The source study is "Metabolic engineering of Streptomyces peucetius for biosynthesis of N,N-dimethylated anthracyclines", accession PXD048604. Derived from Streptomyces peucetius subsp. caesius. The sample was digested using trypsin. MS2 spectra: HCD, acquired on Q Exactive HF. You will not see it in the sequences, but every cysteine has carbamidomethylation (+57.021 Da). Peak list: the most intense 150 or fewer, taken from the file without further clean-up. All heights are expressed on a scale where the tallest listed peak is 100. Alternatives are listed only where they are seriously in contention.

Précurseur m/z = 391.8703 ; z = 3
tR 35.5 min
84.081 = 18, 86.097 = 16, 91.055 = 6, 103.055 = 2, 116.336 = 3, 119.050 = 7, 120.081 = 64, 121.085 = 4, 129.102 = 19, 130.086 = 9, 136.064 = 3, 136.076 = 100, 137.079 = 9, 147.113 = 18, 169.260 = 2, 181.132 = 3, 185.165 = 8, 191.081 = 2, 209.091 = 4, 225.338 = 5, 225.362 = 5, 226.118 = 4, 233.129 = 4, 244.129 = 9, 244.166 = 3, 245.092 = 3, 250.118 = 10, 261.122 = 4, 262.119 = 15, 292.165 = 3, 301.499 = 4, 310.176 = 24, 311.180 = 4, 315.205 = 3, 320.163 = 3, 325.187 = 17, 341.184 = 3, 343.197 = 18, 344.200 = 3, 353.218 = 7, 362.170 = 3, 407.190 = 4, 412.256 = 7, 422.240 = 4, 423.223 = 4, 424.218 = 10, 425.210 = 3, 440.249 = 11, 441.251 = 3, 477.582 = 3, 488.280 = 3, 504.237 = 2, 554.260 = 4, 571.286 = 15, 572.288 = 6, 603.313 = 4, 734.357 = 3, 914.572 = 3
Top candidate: DKVPYFNYK
Estimated confidence: very strong
Modifications: none
Molecular formula: C57H80N12O15
Calculated mass: 1172.5866 Da
Share of listed intensity explained: 79%
Species: Streptomyces peucetius
Residues whose order the peaks leave open: D1-K2
Annotation: immonium K-NH3 = 84.081 | immonium F = 120.081 | immonium F M+1 = 121.085 | y1-H2O = 129.102 | y1-NH3 = 130.086 | immonium Y = 136.076 | immonium Y M+1 = 137.079 | y1 = 147.113 | b2-H2O = 226.118 | internal PY-CO = 233.129 | b2 = 244.129 | internal PY = 261.122 | internal FN = 262.119 | y2-H2O = 292.165 | y2 = 310.176 | y2 M+1 = 311.180 | a3 = 315.205 | b3-H2O = 325.187 | b3 = 343.197 | b3 M+1 = 344.200 | y3-NH3 = 407.190 | a4 = 412.256 | b4-H2O = 422.240 | b4-NH3 = 423.223 | y3 = 424.218 | b4 = 440.249 | b4 M+1 = 441.251 | y4-NH3 = 554.260 | y4 = 571.286 | y4 M+1 = 572.288 | b5 = 603.313 | y5 = 734.357